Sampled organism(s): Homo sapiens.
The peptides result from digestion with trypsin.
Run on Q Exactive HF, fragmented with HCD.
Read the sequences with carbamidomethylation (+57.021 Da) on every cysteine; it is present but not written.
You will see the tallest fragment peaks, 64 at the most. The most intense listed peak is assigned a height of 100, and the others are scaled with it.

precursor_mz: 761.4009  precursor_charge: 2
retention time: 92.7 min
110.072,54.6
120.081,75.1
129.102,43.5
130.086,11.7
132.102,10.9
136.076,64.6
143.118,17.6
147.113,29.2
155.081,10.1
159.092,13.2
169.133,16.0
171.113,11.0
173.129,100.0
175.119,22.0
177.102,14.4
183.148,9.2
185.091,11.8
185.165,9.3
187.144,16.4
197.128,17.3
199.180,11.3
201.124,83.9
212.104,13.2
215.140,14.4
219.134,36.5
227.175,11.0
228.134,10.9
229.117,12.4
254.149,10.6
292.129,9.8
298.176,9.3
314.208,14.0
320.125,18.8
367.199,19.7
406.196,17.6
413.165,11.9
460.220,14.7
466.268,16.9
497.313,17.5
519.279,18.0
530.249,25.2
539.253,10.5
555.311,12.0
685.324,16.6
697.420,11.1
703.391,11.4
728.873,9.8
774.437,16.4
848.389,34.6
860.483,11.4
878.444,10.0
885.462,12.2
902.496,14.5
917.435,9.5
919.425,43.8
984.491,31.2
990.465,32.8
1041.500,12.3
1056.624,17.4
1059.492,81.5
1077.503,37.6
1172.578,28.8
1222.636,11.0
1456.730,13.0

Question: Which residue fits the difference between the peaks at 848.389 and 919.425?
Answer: Subtraction gives 71.036, which matches the residue mass of alanine (A) (71.037).

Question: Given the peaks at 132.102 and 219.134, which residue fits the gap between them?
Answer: The distance between the peaks is 87.032, which fits the residue mass of serine (S), 87.032.

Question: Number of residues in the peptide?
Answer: 14 residues long.

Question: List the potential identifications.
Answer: VVHSFDYAASILSL
Match probability: 99%

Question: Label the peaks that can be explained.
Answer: immonium H 110.072; immonium F 120.081; y1 132.102; immonium Y 136.076; internal IL-28 199.180; y2-18 201.124; y2 219.134; internal IL 227.175; y3-18 314.208; b8^2 460.220; b10-18^2 530.249; b10^2 539.253; b6 685.324; b7 848.389; b8 919.425; b9 990.465; b10-18 1059.492; b10 1077.503; b11-18 1172.578

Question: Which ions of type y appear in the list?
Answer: y1 and y2.

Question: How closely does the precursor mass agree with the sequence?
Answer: The expected m/z is 761.4010, making the error -0.2 ppm.

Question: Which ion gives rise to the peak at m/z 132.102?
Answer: It is y1 at m/z 132.102: the last residue (L), charge 1+.

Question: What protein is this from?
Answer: U3 small nucleolar RNA-associated protein 15 homolog (UTP15, Q8TED0), residues 282 to 295.